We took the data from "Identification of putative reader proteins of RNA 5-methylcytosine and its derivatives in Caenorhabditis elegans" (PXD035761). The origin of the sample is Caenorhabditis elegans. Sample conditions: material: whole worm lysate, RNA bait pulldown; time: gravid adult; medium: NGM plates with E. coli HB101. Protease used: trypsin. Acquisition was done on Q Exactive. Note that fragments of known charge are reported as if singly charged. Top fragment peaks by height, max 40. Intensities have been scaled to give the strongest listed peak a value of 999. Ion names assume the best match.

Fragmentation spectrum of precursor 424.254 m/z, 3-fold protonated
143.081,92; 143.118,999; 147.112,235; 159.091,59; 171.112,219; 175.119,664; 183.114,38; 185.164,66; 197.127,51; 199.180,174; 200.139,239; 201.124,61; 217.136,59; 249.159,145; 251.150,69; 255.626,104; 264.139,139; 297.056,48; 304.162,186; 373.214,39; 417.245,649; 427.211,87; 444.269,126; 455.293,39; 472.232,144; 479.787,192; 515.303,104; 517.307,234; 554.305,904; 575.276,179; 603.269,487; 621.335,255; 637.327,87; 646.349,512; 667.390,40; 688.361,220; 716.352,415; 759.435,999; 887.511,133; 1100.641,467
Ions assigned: {"175.119": "y1 +R", "517.307": "y5", "646.349": "y6 +E", "759.435": "y7 +L", "444.269": "y8²⁺ +K", "479.787": "y9²⁺ +A", "515.303": "y10²⁺ +A", "1100.641": "y11 +A", "171.112": "b2 +AV", "143.118": "a2", "143.081": "int AA", "200.139": "int AK"}
Proposed sequence: AVAAAKLESALAR
P(correct): 99%
Theoretical neutral mass: 1269.7405 Da
Bond coverage: 8 of 12
Protein match: Methylcrotonoyl-CoA carboxylase subunit alpha, mitochondrial (mccc-1, O45430)
Location: 413-425